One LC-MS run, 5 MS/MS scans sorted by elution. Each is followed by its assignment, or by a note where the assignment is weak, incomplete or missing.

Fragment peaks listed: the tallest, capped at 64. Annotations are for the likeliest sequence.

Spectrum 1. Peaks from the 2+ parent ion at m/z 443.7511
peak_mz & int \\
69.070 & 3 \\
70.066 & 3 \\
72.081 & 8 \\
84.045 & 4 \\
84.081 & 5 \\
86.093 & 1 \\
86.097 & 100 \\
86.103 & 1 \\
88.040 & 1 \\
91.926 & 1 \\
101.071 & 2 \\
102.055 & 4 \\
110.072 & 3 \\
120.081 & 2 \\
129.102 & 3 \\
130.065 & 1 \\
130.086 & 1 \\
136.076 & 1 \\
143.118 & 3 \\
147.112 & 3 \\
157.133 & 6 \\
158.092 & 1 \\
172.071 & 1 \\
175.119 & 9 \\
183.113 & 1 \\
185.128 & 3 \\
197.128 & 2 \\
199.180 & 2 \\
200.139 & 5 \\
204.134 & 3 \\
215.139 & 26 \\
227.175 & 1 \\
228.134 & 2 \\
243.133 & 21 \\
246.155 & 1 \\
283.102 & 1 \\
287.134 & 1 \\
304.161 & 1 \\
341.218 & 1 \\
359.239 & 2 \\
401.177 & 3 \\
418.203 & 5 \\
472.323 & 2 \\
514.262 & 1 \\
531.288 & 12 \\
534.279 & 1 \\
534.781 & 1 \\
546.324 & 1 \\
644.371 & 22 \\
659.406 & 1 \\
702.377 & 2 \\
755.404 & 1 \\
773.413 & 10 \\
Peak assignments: 175.119 y1 +R, 304.161 y2 +E, 418.203 y3 +N, 531.288 y4 +L, 644.371 y5 +I, 773.413 y6 +E, 243.133 b2 +IE, 158.092 y1-17, 287.134 y2-17, 401.177 y3-17, 514.262 y4-17, 755.404 y6-18, 215.139 a2, 199.180 int. IL-28, 200.139 int. LN-28, 227.175 int. IL, 228.134 int. LN, 341.218 int. ILN, 84.045 immonium E-18, 86.097 immonium L/I, 102.055 immonium E
Peptide matches:
* IEILNER (prob. 98%)

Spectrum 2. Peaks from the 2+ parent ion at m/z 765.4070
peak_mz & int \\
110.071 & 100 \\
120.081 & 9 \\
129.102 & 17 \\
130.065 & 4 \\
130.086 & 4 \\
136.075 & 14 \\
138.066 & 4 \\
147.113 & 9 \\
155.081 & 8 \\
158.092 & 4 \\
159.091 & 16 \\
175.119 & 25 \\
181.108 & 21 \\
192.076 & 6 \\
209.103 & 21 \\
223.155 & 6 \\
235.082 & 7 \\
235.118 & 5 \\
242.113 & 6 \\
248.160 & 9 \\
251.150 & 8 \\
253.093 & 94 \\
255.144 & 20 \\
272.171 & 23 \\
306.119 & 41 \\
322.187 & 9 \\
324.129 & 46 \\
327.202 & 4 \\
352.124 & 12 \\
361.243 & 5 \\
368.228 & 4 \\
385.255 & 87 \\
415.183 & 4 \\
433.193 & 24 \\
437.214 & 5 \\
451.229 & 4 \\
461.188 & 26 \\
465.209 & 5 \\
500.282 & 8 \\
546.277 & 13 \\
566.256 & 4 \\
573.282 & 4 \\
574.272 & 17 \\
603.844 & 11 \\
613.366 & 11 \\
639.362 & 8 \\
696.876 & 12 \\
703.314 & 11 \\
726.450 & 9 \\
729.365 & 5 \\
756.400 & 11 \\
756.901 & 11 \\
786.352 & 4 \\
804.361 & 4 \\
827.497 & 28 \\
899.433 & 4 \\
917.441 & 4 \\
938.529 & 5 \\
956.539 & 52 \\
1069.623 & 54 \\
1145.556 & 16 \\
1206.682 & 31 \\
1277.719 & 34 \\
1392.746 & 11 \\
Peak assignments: no ion series assigned
Peptide matches: unassigned

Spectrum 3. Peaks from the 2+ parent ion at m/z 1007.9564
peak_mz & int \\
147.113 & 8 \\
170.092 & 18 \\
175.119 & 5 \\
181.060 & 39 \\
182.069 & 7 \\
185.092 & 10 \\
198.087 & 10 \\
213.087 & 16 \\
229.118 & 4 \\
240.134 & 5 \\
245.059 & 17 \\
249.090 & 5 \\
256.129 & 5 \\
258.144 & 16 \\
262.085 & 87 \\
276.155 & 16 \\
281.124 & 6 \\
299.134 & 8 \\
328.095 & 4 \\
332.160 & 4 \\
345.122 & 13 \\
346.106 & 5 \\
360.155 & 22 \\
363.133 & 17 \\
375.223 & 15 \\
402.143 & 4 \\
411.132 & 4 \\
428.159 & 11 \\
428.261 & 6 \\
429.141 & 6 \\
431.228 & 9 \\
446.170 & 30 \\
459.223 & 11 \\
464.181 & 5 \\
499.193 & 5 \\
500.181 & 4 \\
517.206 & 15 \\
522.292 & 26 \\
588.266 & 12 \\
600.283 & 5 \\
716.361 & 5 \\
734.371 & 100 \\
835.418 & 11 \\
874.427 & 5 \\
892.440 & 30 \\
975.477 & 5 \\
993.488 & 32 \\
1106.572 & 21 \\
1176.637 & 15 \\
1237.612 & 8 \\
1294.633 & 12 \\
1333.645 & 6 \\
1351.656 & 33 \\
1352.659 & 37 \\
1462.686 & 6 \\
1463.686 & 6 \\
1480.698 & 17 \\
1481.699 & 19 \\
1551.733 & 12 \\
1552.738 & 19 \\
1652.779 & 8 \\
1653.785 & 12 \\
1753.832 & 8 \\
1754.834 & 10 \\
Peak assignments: no ion series assigned
Peptide matches: no confident match

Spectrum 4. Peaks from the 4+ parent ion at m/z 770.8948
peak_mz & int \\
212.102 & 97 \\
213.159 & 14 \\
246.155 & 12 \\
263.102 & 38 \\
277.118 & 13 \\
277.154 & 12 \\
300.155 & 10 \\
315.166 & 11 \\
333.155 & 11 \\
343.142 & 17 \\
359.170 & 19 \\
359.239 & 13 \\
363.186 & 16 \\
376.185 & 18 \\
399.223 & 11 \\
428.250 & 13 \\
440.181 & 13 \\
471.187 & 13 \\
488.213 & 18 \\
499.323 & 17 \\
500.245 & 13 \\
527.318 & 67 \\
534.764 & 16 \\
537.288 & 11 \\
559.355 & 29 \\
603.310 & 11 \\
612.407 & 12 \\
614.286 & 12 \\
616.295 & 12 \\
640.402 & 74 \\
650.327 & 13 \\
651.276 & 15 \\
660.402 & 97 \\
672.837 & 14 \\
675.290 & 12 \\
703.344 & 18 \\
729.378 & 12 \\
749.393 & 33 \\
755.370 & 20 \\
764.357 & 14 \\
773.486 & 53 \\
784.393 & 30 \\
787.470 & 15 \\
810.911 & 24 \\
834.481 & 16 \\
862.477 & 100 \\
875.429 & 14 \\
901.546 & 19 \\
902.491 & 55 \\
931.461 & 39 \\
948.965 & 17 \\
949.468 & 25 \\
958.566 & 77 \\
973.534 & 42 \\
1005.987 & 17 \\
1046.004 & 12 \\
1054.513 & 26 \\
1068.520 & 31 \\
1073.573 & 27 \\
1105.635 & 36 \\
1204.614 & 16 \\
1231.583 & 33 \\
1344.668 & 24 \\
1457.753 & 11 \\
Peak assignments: no ion series assigned
Peptide matches: no confident match
Several fragments fit a peptide of similar m/z: VIVAHDNIPNMFGQITSLIAR, charge 3, m/z 770.42; its peaks: 213.159 b2, 246.155 y2, 359.239 y3, 559.355 y5, 660.402 y6, 749.393 b7, 773.486 y7, 862.477 b8, 901.546 y8, 958.566 y9, 1073.573 b10, 1105.635 y10, 1204.614 b11

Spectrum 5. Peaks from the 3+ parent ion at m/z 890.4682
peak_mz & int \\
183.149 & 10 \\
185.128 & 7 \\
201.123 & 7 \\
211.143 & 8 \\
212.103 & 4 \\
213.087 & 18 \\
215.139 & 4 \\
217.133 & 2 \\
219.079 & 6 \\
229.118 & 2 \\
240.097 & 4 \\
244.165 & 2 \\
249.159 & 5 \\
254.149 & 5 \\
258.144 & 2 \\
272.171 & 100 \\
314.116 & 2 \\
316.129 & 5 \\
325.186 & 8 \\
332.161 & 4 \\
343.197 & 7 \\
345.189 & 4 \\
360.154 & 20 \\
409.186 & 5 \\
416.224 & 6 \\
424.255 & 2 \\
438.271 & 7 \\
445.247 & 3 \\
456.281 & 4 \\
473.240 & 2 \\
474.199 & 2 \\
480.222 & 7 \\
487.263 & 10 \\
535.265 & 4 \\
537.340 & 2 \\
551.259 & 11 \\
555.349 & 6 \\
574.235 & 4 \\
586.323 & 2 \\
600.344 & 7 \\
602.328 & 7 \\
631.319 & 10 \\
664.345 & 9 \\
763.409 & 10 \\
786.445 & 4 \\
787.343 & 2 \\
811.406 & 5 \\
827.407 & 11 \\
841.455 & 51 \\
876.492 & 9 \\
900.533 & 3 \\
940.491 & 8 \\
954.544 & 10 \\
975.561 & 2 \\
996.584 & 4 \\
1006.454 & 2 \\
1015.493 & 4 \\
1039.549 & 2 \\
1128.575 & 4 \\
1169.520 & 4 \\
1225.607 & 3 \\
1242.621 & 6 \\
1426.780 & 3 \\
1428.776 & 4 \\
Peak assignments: no ion series assigned
Peptide matches: not identified

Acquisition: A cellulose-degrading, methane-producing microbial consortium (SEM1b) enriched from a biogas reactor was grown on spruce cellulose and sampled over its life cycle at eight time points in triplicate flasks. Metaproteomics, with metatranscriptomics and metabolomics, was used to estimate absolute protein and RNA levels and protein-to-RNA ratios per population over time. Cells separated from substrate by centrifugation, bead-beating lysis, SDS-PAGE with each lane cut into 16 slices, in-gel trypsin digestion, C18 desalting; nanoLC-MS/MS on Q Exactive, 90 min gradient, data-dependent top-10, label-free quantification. Recorded for this sample: organism: SEM1b microbial consortium (Ruminiclostridium thermocellum, Coprothermobacter proteolyticus, Methanothermobacter thermautotrophicus and others); material: cells from culture; medium: spruce cellulose medium; time: 18 h. Proteolytic enzyme: trypsin. Measured on Q Exactive (HCD).